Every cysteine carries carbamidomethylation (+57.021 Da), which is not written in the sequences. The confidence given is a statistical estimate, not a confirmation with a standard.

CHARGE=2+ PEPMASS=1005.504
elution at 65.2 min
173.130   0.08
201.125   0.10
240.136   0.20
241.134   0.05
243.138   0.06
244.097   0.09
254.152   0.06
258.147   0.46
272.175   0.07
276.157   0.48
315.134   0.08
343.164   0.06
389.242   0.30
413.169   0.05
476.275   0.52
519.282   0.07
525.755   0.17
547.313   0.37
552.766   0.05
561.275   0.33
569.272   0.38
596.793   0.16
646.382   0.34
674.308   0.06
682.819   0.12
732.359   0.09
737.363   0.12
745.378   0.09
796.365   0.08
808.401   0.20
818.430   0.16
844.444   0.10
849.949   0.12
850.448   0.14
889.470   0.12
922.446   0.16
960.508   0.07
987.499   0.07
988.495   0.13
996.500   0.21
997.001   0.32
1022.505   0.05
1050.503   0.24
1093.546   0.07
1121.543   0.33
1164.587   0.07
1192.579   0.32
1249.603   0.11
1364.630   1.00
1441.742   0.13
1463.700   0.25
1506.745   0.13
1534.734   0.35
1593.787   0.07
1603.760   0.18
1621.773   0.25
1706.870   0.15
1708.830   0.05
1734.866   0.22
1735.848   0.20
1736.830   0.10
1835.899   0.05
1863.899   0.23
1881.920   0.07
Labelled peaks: y(2) +EK = 276.157, y(3) +L = 389.242, y(4) +S = 476.275, y(5) +A = 547.313, y(6) +V = 646.382, y(8) +GD = 818.430, y(9) +A = 889.470, y(10) +A = 960.508, y(15) = 1441.742, y(17) 2+ +TR = 849.949, b(4) = 413.169, b(5) +R = 569.272, b(7) +PA = 737.363, b(8) +A = 808.401, b(9) +N = 922.446, b(10) +Q = 1050.503, b(10) 2+ = 525.755, b(11) +A = 1121.543, b(11) 2+ = 561.275, b(12) +A = 1192.579, b(12) 2+ = 596.793, b(13) +G = 1249.603, b(14) +D = 1364.630, b(14) 2+ = 682.819, b(15) +V = 1463.700, b(15) 2+ = 732.359, b(16) +A = 1534.734, b(17) +S = 1621.773, b(18) +L = 1734.866, b(19) +E = 1863.899, y(2)-H2O = 258.147, b(11)-NH3 2+ = 552.766, b(14)-NH3 2+ = 674.308, b(17)-H2O = 1603.760, a(10) = 1022.505, a(11) = 1093.546, a(12) = 1164.587, a(16) = 1506.745, a(18) = 1706.870, a(19) = 1835.899, p-H2O 2+ = 996.500, p-NH3 2+ = 997.001, SL-CO internal = 173.130, SL internal = 201.125, PAA internal = 240.136, LE internal = 243.138, AGD internal = 244.097, AAGD internal = 315.134, AGDV internal = 343.164, y(17) 2+ 13C = 850.448
Candidate: [Gln->pyro-Glu]-QAETRPAANQAAGDVASLEK
Confidence: 99%
Theoretical neutral mass: 2008.9814 Da; Share of listed intensity explained: 89%; Bond coverage: 16 of 19; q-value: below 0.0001; Measured neutral mass: 2008.993 Da

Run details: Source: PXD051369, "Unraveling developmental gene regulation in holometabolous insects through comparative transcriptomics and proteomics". Material from Bombyx mori was analysed. Experimental condition: material: whole animal; time: egg, freshly laid (white); stage: egg. Cleaved with trypsin. Spectra were acquired by HCD fragmentation; the instrument was Orbitrap Exploris 480.